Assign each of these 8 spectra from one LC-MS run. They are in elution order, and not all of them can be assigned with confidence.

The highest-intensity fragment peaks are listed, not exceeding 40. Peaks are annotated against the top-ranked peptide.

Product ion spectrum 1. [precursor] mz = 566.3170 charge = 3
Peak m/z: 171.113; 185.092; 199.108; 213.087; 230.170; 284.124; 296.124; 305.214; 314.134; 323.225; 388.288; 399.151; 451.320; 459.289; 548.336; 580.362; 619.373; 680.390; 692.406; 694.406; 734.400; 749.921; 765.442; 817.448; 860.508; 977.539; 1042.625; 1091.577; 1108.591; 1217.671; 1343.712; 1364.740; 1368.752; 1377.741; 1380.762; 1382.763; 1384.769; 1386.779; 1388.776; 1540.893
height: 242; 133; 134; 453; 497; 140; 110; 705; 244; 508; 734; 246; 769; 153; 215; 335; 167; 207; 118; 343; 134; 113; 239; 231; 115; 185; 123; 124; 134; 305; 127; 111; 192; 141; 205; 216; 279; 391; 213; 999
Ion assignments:
| m/z | ion |
|---|---|
| 171.113 | a2 |
| 199.108 | b2 |
| 284.124 | internal-PDA |
| 296.124 | b3-H2O |
| 305.214 | whole tag |
| 314.134 | b3 |
| 399.151 | internal-PDAD |
| 451.320 | y1 |
| 580.362 | y2 |
| 619.373 | internal-ADK(tmtpro) |
| 692.406 | y7++ |
| 694.406 | y3 |
| 734.400 | internal-DADK(tmtpro) |
| 749.921 | y8++ |
| 765.442 | y4 |
Leading candidate: TPDADK(tmtpro)ANEK(tmtpro) (very strong)

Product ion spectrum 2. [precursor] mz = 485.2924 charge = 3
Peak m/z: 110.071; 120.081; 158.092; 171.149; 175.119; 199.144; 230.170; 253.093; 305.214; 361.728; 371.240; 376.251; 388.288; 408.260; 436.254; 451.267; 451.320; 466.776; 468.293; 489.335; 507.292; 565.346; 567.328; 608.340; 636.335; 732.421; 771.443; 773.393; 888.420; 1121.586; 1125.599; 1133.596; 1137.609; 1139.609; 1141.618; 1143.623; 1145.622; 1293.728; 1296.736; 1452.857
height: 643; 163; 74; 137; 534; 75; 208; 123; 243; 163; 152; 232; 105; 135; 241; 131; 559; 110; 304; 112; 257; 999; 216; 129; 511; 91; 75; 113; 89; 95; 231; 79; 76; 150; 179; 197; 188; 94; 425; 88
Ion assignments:
| m/z | ion |
|---|---|
| 158.092 | y1-NH3 |
| 175.119 | y1 |
| 305.214 | whole tag |
| 361.728 | y3++ |
| 376.251 | b1 |
| 489.335 | b2 |
| 732.421 | b4 |
Leading candidate: (tmtpro)-AIQN(deam)K(tmtpro)DR (weak)

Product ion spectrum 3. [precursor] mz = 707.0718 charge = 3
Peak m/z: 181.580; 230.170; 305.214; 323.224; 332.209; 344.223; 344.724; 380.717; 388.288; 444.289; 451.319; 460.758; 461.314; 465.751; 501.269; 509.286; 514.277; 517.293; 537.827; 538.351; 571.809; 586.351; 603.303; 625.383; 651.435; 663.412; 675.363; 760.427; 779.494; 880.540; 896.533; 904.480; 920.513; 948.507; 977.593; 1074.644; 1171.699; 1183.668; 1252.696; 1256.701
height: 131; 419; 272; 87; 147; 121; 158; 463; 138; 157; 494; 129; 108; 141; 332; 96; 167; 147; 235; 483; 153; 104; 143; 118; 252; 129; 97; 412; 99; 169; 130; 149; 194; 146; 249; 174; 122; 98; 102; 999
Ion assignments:
| m/z | ion |
|---|---|
| 305.214 | whole tag |
| 380.717 | b4++ |
| 451.319 | y1 |
| 461.314 | b1 |
| 465.751 | b6-H2O++ |
| 514.277 | b7-H2O++ |
| 537.827 | y7++ |
| 538.351 | y2 |
| 571.809 | b8++ |
| 586.351 | y8++ |
| 651.435 | y3 |
| 760.427 | b4 |
| 779.494 | y4 |
| 880.540 | y5 |
| 920.513 | a6 |
| 948.507 | b6 |
| 977.593 | y6 |
| 1074.644 | y7 |
| 1171.699 | y8 |
Leading candidate: (tmtpro)-RPSN(deam)STPPPTQLSK(tmtpro) (very strong)

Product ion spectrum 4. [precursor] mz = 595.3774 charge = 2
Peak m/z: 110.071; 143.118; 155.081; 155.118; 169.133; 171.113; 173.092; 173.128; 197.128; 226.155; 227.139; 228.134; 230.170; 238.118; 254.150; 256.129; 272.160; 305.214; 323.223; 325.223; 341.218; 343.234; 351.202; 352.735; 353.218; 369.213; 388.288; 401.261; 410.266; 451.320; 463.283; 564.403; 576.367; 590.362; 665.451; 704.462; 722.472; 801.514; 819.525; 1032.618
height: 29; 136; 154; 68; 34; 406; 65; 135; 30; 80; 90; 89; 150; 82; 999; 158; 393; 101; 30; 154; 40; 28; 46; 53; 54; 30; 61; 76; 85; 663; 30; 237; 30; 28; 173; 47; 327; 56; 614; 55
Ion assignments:
| m/z | ion |
|---|---|
| 143.118 | a2 |
| 155.081 | internal-PG |
| 169.133 | internal-VP-CO |
| 171.113 | b2 |
| 173.092 | internal-AT |
| 197.128 | internal-VP |
| 238.118 | internal-PGT-H2O |
| 254.150 | b3-H2O |
| 256.129 | internal-PGT |
| 272.160 | b3 |
| 305.214 | whole tag |
| 352.735 | y4-H2O++ |
| 353.218 | b4-H2O |
| 369.213 | internal-ATVP |
| 401.261 | y5-H2O++ |
| 410.266 | y5++ |
| 451.320 | y1 |
| 564.403 | y2 |
| 665.451 | y3 |
| 704.462 | y4-H2O |
| 722.472 | y4 |
| 801.514 | y5-H2O |
| 819.525 | y5 |
Leading candidate: VATVPGTLK(tmtpro) (very strong)

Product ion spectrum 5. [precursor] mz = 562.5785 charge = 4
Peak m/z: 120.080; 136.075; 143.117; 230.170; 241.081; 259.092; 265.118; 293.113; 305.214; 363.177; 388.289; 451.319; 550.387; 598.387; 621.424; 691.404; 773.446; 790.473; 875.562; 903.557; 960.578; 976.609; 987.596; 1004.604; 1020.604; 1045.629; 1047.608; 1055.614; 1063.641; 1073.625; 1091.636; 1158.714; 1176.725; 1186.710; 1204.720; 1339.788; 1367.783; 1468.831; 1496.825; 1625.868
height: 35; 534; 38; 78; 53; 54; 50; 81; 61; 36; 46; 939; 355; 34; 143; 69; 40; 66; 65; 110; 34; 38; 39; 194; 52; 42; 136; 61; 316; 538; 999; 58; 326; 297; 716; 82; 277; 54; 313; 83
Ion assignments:
| m/z | ion |
|---|---|
| 136.075 | immonium Y |
| 241.081 | internal-EE-H2O |
| 259.092 | internal-EE |
| 265.118 | internal-YE-CO |
| 293.113 | internal-YE |
| 305.214 | whole tag |
| 451.319 | y1 |
| 550.387 | y2 |
| 621.424 | y3 |
| 691.404 | b3 |
| 773.446 | b4-NH3 |
| 790.473 | b4 |
| 875.562 | a5 |
| 903.557 | b5 |
| 976.609 | a6 |
| 1004.604 | b6 |
| 1063.641 | a7 |
| 1073.625 | b7-H2O |
| 1091.636 | b7 |
| 1176.725 | a8 |
| 1186.710 | b8-H2O |
| 1204.720 | b8 |
| 1339.788 | a9 |
| 1367.783 | b9 |
| 1468.831 | a10 |
| 1496.825 | b10 |
| 1625.868 | b11 |
Leading candidate: (tmtpro)-RTEVLTSLYEEAVK(tmtpro) picked at isotope +1 (very strong)

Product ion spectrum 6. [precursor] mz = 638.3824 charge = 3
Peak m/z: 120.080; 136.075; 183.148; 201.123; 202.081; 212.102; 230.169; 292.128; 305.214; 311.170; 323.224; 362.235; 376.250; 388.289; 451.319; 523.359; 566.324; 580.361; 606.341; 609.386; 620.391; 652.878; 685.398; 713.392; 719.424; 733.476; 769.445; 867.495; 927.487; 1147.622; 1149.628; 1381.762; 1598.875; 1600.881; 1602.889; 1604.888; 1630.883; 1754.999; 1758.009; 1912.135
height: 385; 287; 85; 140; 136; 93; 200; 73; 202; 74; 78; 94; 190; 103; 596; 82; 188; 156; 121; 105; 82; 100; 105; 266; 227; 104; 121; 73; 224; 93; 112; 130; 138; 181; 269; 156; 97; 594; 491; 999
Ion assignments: -
Leading candidate: unassigned

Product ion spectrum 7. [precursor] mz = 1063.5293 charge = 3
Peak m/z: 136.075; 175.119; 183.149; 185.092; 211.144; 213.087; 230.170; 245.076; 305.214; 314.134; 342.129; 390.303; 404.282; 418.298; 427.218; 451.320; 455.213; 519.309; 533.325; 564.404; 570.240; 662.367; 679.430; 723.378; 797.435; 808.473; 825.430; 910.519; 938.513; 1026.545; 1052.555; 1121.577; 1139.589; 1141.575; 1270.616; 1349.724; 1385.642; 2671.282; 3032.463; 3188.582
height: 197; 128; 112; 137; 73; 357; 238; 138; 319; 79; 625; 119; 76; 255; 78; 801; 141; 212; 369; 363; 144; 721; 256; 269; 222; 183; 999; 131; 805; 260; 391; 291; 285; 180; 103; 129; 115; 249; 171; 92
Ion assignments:
| m/z | ion |
|---|---|
| 136.075 | immonium Y |
| 183.149 | internal-PL-CO |
| 185.092 | internal-SP |
| 211.144 | internal-PL |
| 213.087 | internal-PD |
| 245.076 | internal-DE |
| 305.214 | whole tag |
| 342.129 | internal-PDE |
| 390.303 | a1 |
| 418.298 | b1 |
| 451.320 | y1 |
| 455.213 | internal-LPDE |
| 533.325 | b2 |
| 564.404 | y2 |
| 570.240 | internal-PDEID |
| 662.367 | b3 |
| 679.430 | y3 |
| 797.435 | a4 |
| 808.473 | y4 |
| 825.430 | b4 |
| 910.519 | a5 |
| 938.513 | b5 |
| 1026.545 | y6 |
| 1052.555 | b6 |
| 1121.577 | b7-H2O |
| 1139.589 | b7 |
| 1141.575 | y7 |
| 1270.616 | y8 |
| 1349.724 | b9 |
| 1385.642 | y9 |
| 3188.582 | precursor |
Leading candidate: (tmtpro)-LDEYLNSPLPDEIDEN(deam)SMEDIK(tmtpro) (very strong)

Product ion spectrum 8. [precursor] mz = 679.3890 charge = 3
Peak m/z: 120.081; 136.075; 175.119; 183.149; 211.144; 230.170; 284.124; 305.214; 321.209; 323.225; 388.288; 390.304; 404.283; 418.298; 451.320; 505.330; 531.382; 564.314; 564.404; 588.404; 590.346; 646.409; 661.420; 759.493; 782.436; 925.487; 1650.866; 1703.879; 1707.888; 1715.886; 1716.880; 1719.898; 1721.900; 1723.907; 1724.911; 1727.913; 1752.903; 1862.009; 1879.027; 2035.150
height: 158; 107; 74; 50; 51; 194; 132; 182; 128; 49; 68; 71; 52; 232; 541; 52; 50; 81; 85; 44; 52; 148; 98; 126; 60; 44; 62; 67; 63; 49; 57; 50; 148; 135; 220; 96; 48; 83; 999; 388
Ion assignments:
| m/z | ion |
|---|---|
| 120.081 | immonium F |
| 305.214 | whole tag |
| 404.283 | b1 |
| 451.320 | y1 |
| 505.330 | a2 |
| 564.404 | y2 |
Leading candidate: (tmtpro)-VESLQEEIAFLK(tmtpro) and a sodium ion in place of a proton (+21.982 Da), position not fixed by the fragments (very weak)

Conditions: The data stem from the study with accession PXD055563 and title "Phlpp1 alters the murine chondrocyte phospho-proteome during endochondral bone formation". Organism: Mus musculus. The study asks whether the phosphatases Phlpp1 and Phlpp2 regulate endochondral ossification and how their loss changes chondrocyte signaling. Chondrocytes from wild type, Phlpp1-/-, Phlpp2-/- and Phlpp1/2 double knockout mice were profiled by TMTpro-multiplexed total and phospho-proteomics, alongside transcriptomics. Sample details: material: chondrocytes; extract: total protein (unenriched); fraction: 04. Protein digestion was performed with trypsin. Instrument of acquisition: Orbitrap Fusion Lumos.